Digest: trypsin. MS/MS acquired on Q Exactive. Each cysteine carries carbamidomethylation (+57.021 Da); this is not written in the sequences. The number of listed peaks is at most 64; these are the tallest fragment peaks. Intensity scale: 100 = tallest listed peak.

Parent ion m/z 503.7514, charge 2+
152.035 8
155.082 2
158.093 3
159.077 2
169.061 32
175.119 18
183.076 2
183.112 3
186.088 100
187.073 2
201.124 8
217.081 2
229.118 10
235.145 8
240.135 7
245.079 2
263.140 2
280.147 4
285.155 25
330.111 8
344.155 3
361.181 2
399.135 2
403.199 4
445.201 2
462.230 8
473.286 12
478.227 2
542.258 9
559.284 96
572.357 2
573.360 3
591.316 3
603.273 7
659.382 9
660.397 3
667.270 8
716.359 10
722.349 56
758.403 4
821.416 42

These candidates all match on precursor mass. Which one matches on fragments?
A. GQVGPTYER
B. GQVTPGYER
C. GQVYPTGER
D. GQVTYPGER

GQVYPTGER, labeled C.

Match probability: 0.99
Peak annotations: a2 = 158.093, internal-TG = 159.077, b2-NH3 = 169.061, y1 = 175.119, b2 = 186.088, internal-GE = 187.073, internal-VY-CO = 235.145, internal-VY = 263.140, y5++ = 280.147, b3 = 285.155, y3-NH3 = 344.155, y3 = 361.181, y4-NH3 = 445.201, y4 = 462.230, y5-NH3 = 542.258, y5 = 559.284, y6 = 722.349, y7 = 821.416